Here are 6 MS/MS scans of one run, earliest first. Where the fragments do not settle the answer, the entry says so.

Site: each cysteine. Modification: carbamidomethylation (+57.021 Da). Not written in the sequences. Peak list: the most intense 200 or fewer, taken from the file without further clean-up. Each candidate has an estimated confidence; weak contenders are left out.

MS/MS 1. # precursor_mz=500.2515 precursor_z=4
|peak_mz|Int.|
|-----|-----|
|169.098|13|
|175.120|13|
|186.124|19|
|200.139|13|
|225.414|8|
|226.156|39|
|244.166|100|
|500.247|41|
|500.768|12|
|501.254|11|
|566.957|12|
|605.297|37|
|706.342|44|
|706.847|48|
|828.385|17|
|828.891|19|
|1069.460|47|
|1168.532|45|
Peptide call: GKDSAKPANAGRDEEEVPK [60%] / other [40%]
Neutral mass: 1996.977 Da
Peak labels: [(169.098, "b2-NH3+"), (186.124, "b2+"), (200.139, "internal AK"), (226.156, "y2-H2O+"), (244.166, "y2+"), (706.342, "y13++"), (706.847, "y13++ isotope"), (828.385, "b16++"), (828.891, "b16++ isotope")]

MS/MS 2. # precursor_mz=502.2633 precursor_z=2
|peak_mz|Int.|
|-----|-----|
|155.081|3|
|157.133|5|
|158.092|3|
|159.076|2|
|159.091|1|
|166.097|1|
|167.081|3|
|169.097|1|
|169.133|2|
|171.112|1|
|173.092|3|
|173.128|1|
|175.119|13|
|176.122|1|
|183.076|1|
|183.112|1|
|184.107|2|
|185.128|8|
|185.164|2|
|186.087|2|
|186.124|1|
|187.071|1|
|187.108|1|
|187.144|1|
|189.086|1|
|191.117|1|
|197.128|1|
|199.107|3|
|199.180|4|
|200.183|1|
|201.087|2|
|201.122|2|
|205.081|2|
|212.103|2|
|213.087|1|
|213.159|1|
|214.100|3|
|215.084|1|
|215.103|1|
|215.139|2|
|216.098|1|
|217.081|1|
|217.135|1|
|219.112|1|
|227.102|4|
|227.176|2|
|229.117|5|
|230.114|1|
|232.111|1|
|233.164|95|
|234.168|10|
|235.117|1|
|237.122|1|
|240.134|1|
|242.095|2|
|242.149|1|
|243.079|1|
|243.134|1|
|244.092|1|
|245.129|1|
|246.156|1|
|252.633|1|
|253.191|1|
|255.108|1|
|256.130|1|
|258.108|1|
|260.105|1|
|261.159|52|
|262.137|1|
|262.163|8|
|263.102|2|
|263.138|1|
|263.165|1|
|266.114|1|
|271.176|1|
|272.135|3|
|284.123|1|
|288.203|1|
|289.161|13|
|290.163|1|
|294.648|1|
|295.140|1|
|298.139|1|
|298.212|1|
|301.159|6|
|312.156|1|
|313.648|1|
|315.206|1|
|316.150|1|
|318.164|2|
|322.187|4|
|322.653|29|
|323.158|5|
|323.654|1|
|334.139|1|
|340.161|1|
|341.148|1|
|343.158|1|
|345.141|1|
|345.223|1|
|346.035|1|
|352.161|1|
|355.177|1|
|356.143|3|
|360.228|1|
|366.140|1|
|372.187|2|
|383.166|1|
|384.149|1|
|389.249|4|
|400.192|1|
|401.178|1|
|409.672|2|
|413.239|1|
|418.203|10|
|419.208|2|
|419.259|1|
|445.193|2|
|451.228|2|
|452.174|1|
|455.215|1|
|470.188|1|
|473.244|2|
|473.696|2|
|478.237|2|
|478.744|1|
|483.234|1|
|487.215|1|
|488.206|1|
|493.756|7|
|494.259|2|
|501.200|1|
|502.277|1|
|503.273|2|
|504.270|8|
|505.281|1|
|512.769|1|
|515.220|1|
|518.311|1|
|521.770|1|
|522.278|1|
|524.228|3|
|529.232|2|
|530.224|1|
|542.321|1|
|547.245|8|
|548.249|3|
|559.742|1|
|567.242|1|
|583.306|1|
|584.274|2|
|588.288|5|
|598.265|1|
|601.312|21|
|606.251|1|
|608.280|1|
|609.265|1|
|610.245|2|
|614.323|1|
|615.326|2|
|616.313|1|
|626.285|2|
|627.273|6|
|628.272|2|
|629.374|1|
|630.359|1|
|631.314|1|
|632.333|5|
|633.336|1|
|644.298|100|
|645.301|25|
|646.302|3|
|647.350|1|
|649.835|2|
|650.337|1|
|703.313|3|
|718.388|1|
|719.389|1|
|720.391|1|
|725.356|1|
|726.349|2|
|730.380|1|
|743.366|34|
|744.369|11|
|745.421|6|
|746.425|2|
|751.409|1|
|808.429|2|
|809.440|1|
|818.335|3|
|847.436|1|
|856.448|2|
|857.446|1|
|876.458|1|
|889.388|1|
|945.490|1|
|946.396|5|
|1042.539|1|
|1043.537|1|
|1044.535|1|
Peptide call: FIVPEENR [99%]
Monoisotopic mass: 1002.5134 Da
Bond coverage: 7 of 7
Source protein: Isoprenylcysteine carboxyl methyltransferase family protein (SPO2821, Q5LPM7)
Protein's organism: Ruegeria pomeroyi
Neutral mass: 1002.512 Da
Peak labels: [(158.092, "y1-NH3+"), (169.133, "internal VP-CO"), (175.119, "y1+"), (176.122, "y1+ isotope"), (185.164, "internal IV-CO"), (197.128, "internal VP"), (199.107, "internal PE-CO"), (213.159, "internal IV"), (216.098, "internal EN-CO"), (227.102, "internal PE"), (233.164, "a2+"), (234.168, "a2+ isotope"), (244.092, "internal EN"), (261.159, "b2+"), (262.163, "b2+ isotope"), (263.165, "b2+ 2nd isotope"), (272.135, "y2-NH3+"), (289.161, "y2+"), (290.163, "y2+ isotope"), (313.648, "y5-H2O++"), (322.653, "y5++"), (323.158, "y5++ isotope"), (356.143, "internal PEE"), (360.228, "b3+"), (372.187, "y6++"), (400.192, "y3-H2O+"), (401.178, "y3-NH3+"), (418.203, "y3+"), (419.208, "y3+ isotope"), (455.215, "internal VPEE"), (470.188, "internal PEEN"), (529.232, "y4-H2O+"), (530.224, "y4-NH3+"), (547.245, "y4+"), (548.249, "y4+ isotope"), (626.285, "y5-H2O+"), (627.273, "y5-NH3+"), (628.272, "y5-NH3+ isotope"), (644.298, "y5+"), (645.301, "y5+ isotope"), (646.302, "y5+ 2nd isotope"), (725.356, "y6-H2O+"), (743.366, "y6+"), (744.369, "y6+ isotope"), (856.448, "y7+"), (857.446, "y7+ isotope")]
Likely co-fragmented peptide: FIEATGADDHEFR (3+, m/z 503.23): y2+ 322.187, y3+ 451.228, y4+ 588.288, y5+ 703.313, y6+ 818.335, y8+ 946.396

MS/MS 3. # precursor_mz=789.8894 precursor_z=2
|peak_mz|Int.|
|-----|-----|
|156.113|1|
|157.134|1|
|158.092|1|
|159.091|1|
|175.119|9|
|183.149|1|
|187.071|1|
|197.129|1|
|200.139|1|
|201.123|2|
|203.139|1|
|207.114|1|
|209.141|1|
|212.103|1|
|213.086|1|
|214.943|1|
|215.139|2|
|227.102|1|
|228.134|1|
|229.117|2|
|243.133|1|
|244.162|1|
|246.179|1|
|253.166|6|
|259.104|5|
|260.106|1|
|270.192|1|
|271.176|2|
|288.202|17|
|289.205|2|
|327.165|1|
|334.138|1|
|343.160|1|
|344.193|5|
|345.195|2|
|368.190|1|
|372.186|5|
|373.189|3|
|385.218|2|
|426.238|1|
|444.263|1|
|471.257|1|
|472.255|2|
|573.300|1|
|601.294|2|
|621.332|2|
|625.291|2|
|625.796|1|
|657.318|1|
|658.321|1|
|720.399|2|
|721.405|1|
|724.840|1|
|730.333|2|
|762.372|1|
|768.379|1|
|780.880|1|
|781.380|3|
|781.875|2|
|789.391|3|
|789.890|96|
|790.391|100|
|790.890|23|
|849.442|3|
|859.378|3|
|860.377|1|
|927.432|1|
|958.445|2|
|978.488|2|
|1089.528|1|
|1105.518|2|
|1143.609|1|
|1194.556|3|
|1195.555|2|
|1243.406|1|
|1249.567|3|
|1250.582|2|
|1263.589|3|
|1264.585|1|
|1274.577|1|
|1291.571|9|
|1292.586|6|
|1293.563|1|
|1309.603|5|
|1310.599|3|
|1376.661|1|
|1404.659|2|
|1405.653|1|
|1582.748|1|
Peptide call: IRDSEEEVFGELR [99%]
Monoisotopic mass: 1577.7686 Da
Bond coverage: 10 of 12
Source protein: Transcriptional regulator, LysR family (SPO1872, Q5LS96)
Protein's organism: Ruegeria pomeroyi
Neutral mass: 1577.764 Da
Peak labels: [(158.092, "y1-NH3+"), (175.119, "y1+"), (187.071, "internal GE"), (201.123, "internal EV-CO"), (215.139, "internal EL-CO"), (229.117, "internal EV"), (243.133, "internal EL"), (253.166, "b2-NH3+"), (270.192, "b2+"), (271.176, "y2-NH3+"), (288.202, "y2+"), (289.205, "y2+ isotope"), (334.138, "internal FGE"), (368.190, "b3-NH3+"), (385.218, "b3+"), (472.255, "b4+"), (573.300, "a5+"), (601.294, "b5+"), (621.332, "y5+"), (720.399, "y6+"), (721.405, "y6+ isotope"), (724.840, "y12-NH3++"), (730.333, "b6+"), (780.880, "precursor-H2O++"), (781.380, "precursor-NH3++"), (781.875, "precursor-NH3++ isotope"), (789.890, "precursor++"), (790.391, "precursor++ isotope"), (790.890, "precursor++ 2nd isotope"), (849.442, "y7+"), (859.378, "b7+"), (860.377, "b7+ isotope"), (958.445, "b8+"), (978.488, "y8+"), (1089.528, "y9-H2O+"), (1105.518, "b9+"), (1194.556, "y10+"), (1195.555, "y10+ isotope"), (1263.589, "a11+"), (1264.585, "a11+ isotope"), (1291.571, "b11+"), (1309.603, "y11+"), (1310.599, "y11+ isotope"), (1376.661, "a12+"), (1404.659, "b12+"), (1405.653, "b12+ isotope")]

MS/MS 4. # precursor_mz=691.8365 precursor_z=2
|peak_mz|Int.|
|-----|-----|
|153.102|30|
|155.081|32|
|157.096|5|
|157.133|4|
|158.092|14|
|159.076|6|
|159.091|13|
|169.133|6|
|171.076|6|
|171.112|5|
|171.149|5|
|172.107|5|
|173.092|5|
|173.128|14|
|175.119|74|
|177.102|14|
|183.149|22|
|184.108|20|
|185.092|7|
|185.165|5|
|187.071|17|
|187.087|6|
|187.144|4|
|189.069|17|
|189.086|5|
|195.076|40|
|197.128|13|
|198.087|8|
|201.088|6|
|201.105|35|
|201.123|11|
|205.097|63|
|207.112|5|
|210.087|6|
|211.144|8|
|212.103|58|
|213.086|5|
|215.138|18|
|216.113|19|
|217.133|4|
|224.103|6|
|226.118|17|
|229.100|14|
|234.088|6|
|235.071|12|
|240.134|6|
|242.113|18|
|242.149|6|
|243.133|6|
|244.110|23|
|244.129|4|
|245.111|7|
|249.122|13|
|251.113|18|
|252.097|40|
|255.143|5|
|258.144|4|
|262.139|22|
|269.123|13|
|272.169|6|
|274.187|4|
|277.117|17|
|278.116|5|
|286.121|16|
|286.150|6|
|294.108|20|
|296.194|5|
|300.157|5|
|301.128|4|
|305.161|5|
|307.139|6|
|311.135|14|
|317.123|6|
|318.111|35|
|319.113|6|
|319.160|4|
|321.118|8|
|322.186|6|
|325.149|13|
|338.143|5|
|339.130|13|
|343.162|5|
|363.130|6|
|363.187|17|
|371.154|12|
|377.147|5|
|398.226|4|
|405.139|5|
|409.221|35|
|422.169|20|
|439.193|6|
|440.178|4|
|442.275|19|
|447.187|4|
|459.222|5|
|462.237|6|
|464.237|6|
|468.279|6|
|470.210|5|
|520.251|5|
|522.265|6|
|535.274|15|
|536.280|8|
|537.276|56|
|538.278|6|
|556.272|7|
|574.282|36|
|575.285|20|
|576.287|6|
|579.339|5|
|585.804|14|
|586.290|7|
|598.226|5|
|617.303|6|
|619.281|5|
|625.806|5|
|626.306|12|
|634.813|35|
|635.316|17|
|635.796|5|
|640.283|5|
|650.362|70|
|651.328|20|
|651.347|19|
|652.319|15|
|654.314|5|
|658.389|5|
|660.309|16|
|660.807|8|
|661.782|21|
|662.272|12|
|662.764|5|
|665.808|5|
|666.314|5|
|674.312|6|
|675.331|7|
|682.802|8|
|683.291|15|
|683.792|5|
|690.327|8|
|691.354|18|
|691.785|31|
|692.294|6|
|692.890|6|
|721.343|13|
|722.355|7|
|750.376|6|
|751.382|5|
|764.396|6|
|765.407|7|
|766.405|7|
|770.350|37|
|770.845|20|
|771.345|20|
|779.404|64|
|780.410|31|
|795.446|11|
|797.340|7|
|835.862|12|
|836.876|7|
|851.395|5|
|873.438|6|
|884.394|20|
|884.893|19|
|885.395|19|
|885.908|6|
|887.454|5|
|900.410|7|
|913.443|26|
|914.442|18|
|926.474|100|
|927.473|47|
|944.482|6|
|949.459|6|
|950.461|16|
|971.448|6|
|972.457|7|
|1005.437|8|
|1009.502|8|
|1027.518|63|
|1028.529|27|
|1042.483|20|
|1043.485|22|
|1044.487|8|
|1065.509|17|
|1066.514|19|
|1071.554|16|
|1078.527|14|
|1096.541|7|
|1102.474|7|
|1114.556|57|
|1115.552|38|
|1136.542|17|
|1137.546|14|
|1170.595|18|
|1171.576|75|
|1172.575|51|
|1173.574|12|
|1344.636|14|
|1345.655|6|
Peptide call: NPGSTFEIQSFR [99%]
Monoisotopic mass: 1381.6626 Da
Bond coverage: 11 of 11
Source protein: Glycosyl transferase family 2 (SPOA0001, Q5LLM1)
Protein's organism: Ruegeria pomeroyi
Neutral mass: 1381.658 Da
Peak labels: [(155.081, "internal PG"), (158.092, "y1-NH3+"), (171.076, "internal ST-H2O"), (175.119, "y1+"), (184.108, "a2+"), (189.086, "internal ST"), (195.076, "b2-NH3+"), (212.103, "b2+"), (215.138, "internal EI-CO"), (224.103, "internal PGS-H2O"), (242.113, "internal PGS"), (242.149, "internal IQ"), (243.133, "internal EI"), (249.122, "internal TF"), (251.113, "b3-H2O+"), (252.097, "b3-NH3+"), (269.123, "b3+"), (277.117, "internal FE"), (305.161, "y2-NH3+"), (322.186, "y2+"), (338.143, "b4-H2O+"), (339.130, "b4-NH3+"), (343.162, "internal PGST"), (409.221, "y3+"), (439.193, "b5-H2O+"), (440.178, "b5-NH3+"), (520.251, "y4-NH3+"), (537.276, "y4+"), (538.278, "y4+ isotope"), (586.290, "y10++"), (625.806, "y11-H2O++"), (626.306, "y11-NH3++"), (634.813, "y11++"), (635.316, "y11++ isotope"), (650.362, "y5+"), (779.404, "y6+"), (780.410, "y6+ isotope"), (926.474, "y7+"), (927.473, "y7+ isotope"), (1009.502, "y8-H2O+"), (1027.518, "y8+"), (1028.529, "y8+ isotope"), (1043.485, "b10-H2O+"), (1044.487, "b10-H2O+ isotope"), (1096.541, "y9-H2O+"), (1114.556, "y9+"), (1115.552, "y9+ isotope"), (1171.576, "y10+"), (1172.575, "y10+ isotope"), (1173.574, "y10+ 2nd isotope")]
Likely co-fragmented peptide: FGVPMGYGGPHAAYMATTDK (3+, m/z 690.98): b2+ 205.097, y2+ 262.139, y3+ 363.187, y4+ 464.237, y5+ 535.274, y6+ 666.314, y8+ 900.410, y9+ 971.448

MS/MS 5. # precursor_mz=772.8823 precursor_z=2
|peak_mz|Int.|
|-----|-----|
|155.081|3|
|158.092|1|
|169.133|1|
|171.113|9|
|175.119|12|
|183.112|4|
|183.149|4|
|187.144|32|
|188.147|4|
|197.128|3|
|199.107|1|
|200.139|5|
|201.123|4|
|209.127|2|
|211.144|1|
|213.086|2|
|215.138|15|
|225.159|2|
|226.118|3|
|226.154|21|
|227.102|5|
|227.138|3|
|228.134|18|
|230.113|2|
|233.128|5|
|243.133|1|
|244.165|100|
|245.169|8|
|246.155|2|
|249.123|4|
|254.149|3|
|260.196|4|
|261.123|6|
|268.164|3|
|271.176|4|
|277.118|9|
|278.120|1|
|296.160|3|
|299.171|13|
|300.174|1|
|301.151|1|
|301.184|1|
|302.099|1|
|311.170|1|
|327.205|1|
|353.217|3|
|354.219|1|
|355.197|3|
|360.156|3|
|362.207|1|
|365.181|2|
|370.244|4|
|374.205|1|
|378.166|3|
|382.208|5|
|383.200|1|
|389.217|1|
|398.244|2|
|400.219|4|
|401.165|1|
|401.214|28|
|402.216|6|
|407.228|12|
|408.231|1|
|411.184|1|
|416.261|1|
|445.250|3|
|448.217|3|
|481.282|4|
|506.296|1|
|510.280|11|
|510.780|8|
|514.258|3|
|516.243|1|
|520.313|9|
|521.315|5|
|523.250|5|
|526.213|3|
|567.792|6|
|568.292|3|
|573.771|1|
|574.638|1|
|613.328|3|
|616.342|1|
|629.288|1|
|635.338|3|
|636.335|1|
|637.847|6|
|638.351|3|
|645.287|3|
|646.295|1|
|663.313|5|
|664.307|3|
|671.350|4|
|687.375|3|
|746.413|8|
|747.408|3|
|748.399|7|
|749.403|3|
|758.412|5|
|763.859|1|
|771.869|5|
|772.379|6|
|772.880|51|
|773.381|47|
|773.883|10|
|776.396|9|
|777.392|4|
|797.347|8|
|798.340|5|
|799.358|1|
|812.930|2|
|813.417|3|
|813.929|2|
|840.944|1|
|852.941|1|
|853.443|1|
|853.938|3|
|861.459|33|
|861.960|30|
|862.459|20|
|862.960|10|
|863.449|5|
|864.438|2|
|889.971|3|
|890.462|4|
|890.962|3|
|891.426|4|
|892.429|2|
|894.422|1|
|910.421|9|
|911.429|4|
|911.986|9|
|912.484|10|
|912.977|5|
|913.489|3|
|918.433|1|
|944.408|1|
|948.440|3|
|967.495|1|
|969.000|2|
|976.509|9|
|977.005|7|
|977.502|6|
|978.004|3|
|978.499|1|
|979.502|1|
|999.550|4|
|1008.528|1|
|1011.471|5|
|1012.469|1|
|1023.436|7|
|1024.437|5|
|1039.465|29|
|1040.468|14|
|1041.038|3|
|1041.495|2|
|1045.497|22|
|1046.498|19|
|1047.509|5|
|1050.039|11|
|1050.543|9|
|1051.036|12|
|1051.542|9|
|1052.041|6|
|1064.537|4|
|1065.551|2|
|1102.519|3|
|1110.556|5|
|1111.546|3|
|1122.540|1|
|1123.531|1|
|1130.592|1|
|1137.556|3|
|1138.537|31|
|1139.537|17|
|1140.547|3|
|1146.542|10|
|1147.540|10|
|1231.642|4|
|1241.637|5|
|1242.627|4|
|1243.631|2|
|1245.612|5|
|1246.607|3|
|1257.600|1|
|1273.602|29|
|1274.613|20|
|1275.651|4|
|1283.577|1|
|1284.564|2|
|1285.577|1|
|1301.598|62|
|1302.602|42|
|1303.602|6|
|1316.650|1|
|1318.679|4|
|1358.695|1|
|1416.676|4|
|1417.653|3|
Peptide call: [Gln->pyro-Glu]-QLADDLRDEVYPK [95%]
Monoisotopic mass: 1543.7518 Da
Bond coverage: 7 of 12
Source protein: ATP-dependent protease ATPase subunit HslU (hslU, Q5LLP0)
Protein's organism: Ruegeria pomeroyi
Neutral mass: 1543.750 Da
Peak labels: [(197.128, "a2+"), (226.154, "y2-H2O+"), (227.138, "y2-NH3+"), (244.165, "y2+"), (245.169, "y2+ isotope"), (268.164, "a3+"), (296.160, "b3+"), (302.099, "internal ADD"), (389.217, "y3-H2O+"), (407.228, "y3+"), (408.231, "y3+ isotope"), (411.184, "b4+"), (506.296, "y4+"), (510.280, "y8++"), (510.780, "y8++ isotope"), (514.258, "internal LRDE"), (526.213, "b5+"), (567.792, "y9++"), (568.292, "y9++ isotope"), (635.338, "y5+"), (772.880, "precursor++"), (773.381, "precursor++ isotope"), (773.883, "precursor++ 2nd isotope"), (910.421, "b8+"), (911.429, "b8+ isotope"), (1011.471, "a9+"), (1012.469, "a9+ isotope"), (1039.465, "b9+"), (1040.468, "b9+ isotope"), (1138.537, "b10+"), (1139.537, "b10+ isotope"), (1140.547, "b10+ 2nd isotope"), (1273.602, "a11+"), (1274.613, "a11+ isotope"), (1283.577, "b11-H2O+"), (1284.564, "b11-NH3+"), (1285.577, "b11-NH3+ isotope"), (1301.598, "b11+"), (1302.602, "b11+ isotope"), (1303.602, "b11+ 2nd isotope")]
Likely co-fragmented peptide: AGVAVTPGLDFDPER (2+, m/z 772.39): y1+ 175.119, b3+ 228.134, b4+ 299.171, y3+ 401.214, y4+ 516.243, y5+ 663.313, y8+ 948.440, y9+ 1045.497, y10+ 1146.542, y11+ 1245.612, y12+ 1316.650

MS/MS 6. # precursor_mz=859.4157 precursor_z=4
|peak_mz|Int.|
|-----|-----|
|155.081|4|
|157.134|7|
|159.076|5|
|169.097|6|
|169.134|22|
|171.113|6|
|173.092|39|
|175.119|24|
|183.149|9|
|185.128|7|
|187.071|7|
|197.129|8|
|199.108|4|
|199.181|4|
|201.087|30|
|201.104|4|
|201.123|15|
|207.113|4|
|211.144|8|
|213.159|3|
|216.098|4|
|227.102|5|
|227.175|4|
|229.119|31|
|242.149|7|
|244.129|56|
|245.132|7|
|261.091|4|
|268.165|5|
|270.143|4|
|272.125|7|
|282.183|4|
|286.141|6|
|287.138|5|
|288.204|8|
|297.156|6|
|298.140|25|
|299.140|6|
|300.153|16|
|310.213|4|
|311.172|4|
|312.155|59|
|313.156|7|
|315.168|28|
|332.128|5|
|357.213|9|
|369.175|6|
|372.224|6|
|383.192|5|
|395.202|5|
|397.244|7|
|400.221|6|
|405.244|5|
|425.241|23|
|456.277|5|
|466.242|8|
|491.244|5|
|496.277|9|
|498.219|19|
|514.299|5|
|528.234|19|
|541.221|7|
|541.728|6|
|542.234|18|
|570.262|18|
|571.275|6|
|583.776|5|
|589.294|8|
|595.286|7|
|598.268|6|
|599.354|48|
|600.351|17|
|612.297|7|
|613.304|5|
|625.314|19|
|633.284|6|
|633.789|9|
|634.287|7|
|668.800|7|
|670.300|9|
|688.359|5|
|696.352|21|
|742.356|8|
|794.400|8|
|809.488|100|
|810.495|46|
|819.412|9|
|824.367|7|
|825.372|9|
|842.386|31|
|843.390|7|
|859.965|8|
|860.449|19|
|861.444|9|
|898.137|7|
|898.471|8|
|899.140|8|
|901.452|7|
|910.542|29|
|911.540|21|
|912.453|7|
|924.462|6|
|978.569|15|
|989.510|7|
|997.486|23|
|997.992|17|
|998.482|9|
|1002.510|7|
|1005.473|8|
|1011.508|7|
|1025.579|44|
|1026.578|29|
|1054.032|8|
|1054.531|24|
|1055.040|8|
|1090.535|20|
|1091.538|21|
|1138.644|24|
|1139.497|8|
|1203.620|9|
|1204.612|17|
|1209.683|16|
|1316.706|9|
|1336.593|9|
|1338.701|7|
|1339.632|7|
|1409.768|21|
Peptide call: TAAAPTEAEPAEAEMMPVDIAEALDTPLPEVVR [90%]
Monoisotopic mass: 3433.6633 Da
Bond coverage: 13 of 32
Source protein: DNA-binding protein HU, putative (SPO2612, Q5LQ84)
Protein's organism: Ruegeria pomeroyi
Neutral mass: 3433.634 Da
Peak labels: [(155.081, "b2-H2O+"), (173.092, "b2+"), (175.119, "y1+"), (244.129, "b3+"), (245.132, "b3+ isotope"), (270.143, "internal APT"), (272.125, "internal AEA"), (297.156, "b4-H2O+"), (298.140, "internal AEP"), (299.140, "internal AEP isotope"), (300.153, "internal DIA"), (311.172, "internal AAAP"), (312.155, "internal PVD"), (313.156, "internal PVD isotope"), (315.168, "b4+"), (332.128, "internal AEM"), (369.175, "internal AEPA"), (405.244, "y7++"), (425.241, "internal PVDI"), (496.277, "internal PVDIA"), (498.219, "internal PAEAE"), (528.234, "internal PTEAE"), (599.354, "y5+"), (809.488, "y7+"), (810.495, "y7+ isotope"), (824.367, "b9-H2O+"), (842.386, "b9+"), (843.390, "b9+ isotope"), (910.542, "y8+"), (911.540, "y8+ isotope"), (1025.579, "y9+"), (1026.578, "y9+ isotope"), (1138.644, "y10+"), (1204.612, "y22-NH3++"), (1209.683, "y11+"), (1338.701, "y12+"), (1409.768, "y13+")]
Likely co-fragmented peptide: AMSMHPEEAPIAAVLDGITVHWAE (3+, m/z 859.08): y4+ 542.234, y6+ 742.356, y8+ 912.453, b13+ 1336.593

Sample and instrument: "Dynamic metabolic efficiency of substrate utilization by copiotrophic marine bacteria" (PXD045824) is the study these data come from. The study covers Alteromonas macleodii and Ruegeria pomeroyi DSS-3. Experimental condition: strain: DSS-3; material: cells; medium: acetate. Digestion protease: trypsin. The mass spectrometer used for acquisition was Orbitrap Fusion.